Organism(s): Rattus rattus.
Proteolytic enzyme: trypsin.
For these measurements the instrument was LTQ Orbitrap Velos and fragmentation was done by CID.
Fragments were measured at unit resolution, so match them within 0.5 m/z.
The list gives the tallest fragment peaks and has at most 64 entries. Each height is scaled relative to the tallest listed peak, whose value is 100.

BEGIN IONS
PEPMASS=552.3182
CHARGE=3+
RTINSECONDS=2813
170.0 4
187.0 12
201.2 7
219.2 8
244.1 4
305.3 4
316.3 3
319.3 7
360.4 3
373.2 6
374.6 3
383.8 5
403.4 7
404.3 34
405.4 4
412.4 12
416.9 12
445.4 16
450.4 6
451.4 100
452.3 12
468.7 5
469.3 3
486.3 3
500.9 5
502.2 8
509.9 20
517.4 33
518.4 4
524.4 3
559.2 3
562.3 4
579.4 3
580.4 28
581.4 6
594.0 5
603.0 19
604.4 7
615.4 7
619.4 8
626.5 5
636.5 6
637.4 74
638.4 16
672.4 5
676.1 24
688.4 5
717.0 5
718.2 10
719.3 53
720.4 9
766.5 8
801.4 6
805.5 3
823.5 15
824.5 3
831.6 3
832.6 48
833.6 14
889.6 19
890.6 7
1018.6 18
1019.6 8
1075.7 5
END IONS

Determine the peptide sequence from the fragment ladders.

Precursor: m/z 552.3182; charge: 3+; neutral mass: 1653.933 Da.

y series, read from the C-terminus, starting from water plus a proton (19.018):
y1 451.4: +432.4 = K(+304.21)
y2 580.4: +129.0 = E
y3 637.4: +57.0 = G
y4 766.5: +129.1 = E
y5 823.5: +57.0 = G
MH+ - last y ion: 831.4 = an unassigned stretch

b series (read from the N-terminus; start 1.007, a proton):
b1 404.3: +403.3 = V with the terminal +304.21
b2 517.4: +113.1 = L/I
b3 604.4: +87.0 = S
b4 719.3: +114.9 = D
b5 832.6: +113.3 = L/I
b6 889.6: +57.0 = G
b7 1018.6: +129.0 = E
b8 1075.7: +57.1 = G
The gap from the last b ion to the whole peptide (MH+, less water) is 561.2, which corresponds to a gap that may be E + K(+304.21) (this step gives no order)

The match is [iTRAQ8plex]-VLSDLGEGEK[iTRAQ8plex] (calculated mass 1653.940 Da). The masses do not tell L from I, so that choice is not read from the ladders.

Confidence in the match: very strong
Peak assignments: y1+ at 451.4, y3+ at 637.4, b4+ at 719.3, b5+ at 832.6, b1+ at 404.3, b2+ at 517.4, y2+ at 580.4, b7++ at 509.9, b9++ at 603.0, b6+ at 889.6, b7+ at 1018.6, b6++ at 445.4, y3+ 13C at 638.4, y5+ at 823.5, b5+ 13C at 833.6, y5++ at 412.4, b5++ at 416.9, y1+ 13C at 452.3, b4+ 13C at 720.4, y4+ at 766.5, b7+ 13C at 1019.6, y3-H2O+ at 619.4, b3+ at 604.4, y3++ at 319.3, b6+ 13C at 890.6, y2+ 13C at 581.4, b8+ at 1075.7, y4++ at 383.8, y9++ at 626.5, b1+ 13C at 405.4, b2+ 13C at 518.4, y5-H2O+ at 805.5, y5+ 13C at 824.5